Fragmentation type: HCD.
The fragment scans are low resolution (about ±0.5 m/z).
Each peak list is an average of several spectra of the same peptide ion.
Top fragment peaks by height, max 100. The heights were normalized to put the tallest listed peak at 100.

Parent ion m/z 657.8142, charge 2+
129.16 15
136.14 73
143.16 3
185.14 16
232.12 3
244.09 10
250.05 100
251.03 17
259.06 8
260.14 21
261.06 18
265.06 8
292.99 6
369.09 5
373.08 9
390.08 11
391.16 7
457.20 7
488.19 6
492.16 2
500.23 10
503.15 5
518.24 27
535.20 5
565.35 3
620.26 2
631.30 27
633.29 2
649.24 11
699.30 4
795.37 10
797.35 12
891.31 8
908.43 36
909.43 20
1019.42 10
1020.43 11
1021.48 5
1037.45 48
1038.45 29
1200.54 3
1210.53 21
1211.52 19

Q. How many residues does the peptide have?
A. It contains 10 residues.

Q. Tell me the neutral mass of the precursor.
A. Evaluating 2 × (m/z − 1.00728) gives 1313.614 Da.

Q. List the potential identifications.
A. NYENYLEELK (99%)

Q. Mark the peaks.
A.
136.14	immonium Y
250.05	a2
260.14	y2
390.08	b3-NH3
500.23	y4-H2O
503.15	b4-H2O
518.24	y4
631.30	y5
797.35	b6
891.31	y7-NH3
908.43	y7
909.43	y7 M+1
1019.42	y8-H2O
1020.43	y8-NH3
1021.48	y8-NH3 M+1
1037.45	y8
1038.45	y8 M+1
1200.54	y9

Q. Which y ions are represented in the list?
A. y2, y4, y5, y7, y8 and y9.

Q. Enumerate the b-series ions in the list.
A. b6.

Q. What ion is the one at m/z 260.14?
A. The peak at m/z 260.14 is y2: the last 2 residues (LK), charge 1+.

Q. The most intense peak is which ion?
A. The peak at m/z 250.05 is assigned to a2, which represents the first 2 residues (NY), charge 1+, minus CO.